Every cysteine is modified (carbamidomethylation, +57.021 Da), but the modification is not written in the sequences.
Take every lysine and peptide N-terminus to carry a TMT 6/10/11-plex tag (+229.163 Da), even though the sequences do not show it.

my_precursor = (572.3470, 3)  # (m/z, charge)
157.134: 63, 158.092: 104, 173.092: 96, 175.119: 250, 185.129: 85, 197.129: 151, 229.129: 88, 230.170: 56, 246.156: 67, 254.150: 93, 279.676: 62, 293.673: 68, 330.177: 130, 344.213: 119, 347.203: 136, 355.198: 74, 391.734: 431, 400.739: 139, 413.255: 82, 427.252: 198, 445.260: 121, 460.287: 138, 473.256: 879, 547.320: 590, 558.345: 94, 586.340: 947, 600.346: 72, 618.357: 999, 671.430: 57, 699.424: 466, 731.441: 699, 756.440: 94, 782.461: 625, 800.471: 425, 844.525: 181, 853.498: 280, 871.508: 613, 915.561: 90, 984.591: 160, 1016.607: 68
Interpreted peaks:
mz,ion
175.119,y1
246.156,y2
347.203,y3
460.287,y4
547.320,y5
618.357,y6
731.441,y7
844.525,y8
915.561,y9
1016.607,y10
344.213,b1
473.256,b2
586.340,b3
699.424,b4
800.471,b5
871.508,b6
984.591,b7
158.092,y1-NH3
229.129,y2-NH3
330.177,y3-NH3
600.346,y6-H2O
782.461,b5-H2O
853.498,b6-H2O
445.260,a2
558.345,a3
671.430,a4
157.134,int(AI-CO)
173.092,int(TA)
185.129,int(AI)
230.170,cleaved tag
Interpretation: NEILTAILASLTAR, high, 99%
Modifications: only the fixed ones | Molecular formula: C73[13C]4H136N19[15N]O23 | Theoretical neutral mass: 1714.0192 Da | Intensity explained: 86% | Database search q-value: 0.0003 | Taxon: Homo sapiens | Observed mass: 1714.019 Da

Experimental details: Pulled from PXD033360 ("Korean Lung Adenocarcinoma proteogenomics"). Sample species: Homo sapiens. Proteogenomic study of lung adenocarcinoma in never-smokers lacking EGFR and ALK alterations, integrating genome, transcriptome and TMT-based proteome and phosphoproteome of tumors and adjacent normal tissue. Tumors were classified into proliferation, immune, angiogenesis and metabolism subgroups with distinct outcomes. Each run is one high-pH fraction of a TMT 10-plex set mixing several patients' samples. Conditions of this sample: material: lung tissue; clinical group: never-smoker lung adenocarcinoma without EGFR or ALK alteration; extract: tryptic peptides, high-pH reversed-phase fraction, global proteome; fraction: 14. Protease: trypsin. Fragmentation was carried out by HCD, with Q Exactive as the instrument.